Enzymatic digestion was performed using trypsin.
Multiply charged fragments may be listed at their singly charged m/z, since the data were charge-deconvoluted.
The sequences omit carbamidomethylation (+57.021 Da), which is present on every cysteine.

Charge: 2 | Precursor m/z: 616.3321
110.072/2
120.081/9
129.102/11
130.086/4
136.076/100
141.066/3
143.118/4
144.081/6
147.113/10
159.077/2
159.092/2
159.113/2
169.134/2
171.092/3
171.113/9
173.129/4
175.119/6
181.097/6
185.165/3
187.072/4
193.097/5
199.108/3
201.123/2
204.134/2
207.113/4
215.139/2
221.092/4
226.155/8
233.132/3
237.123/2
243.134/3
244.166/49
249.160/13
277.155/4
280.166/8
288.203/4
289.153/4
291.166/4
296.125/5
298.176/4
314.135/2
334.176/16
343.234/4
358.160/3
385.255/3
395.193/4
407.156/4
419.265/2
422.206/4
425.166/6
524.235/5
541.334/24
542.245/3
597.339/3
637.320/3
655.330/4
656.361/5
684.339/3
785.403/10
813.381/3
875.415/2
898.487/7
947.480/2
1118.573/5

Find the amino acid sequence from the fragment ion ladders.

The precursor sits at m/z 616.3321 with charge 2+, so the neutral mass is 1230.650 Da.

The y-ion series, read from the C-terminus, with a start of 19.018 (water plus a proton):
y1 147.113: +128.095 = K
y2 244.166: +97.053 = P
y3 343.234: +99.068 = V
y5 541.334: +198.100 = possibly P + T
y6 656.361: +115.027 = D
y7 785.403: +129.042 = E
y8 898.487: +113.084 = L/I
y10 1118.573: +220.086 = possibly G + Y
The gap from the last y ion to the whole peptide (MH+) is 113.08, which corresponds to L/I

Start at 1.007 (a proton) and follow the b series from the N-terminus:
b2 171.113: +170.106 = possibly A + V, or G + L/I
b3 334.176: +163.063 = Y

Across the two ladders, b 171.113 to the complement of y 1118.573: 57.02 = G

Combined: LGYLED<gap 198.100>VPK. These steps give only the mass of each gap. L stands for leucine or isoleucine, which have the same mass.

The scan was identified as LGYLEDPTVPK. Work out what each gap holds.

198.100 = PT (calculated 198.100)
Peptide mass: 1230.650 Da (calculated).

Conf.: 0.99
Matched peaks:
- 129.102: y_1-H2O
- 130.086: y_1-NH3
- 136.076: immonium Y
- 143.118: a_2
- 147.113: y_1
- 171.113: b_2
- 173.129: internal TV-CO
- 181.097: internal PT-H2O
- 193.097: internal GY-CO
- 199.108: internal PT
- 201.123: internal TV
- 215.139: internal LE-CO
- 221.092: internal GY
- 226.155: y_2-H2O
- 243.134: internal LE
- 244.166: y_2
- 249.160: internal YL-CO
- 277.155: internal YL
- 280.166: internal PTV-H2O
- 296.125: internal DPT-H2O
- 298.176: internal PTV
- 314.135: internal DPT
- 334.176: b_3
- 343.234: y_3
- 358.160: internal LED
- 541.334: y_5
- 656.361: y_6
- 785.403: y_7
- 898.487: y_8
- 1118.573: y_10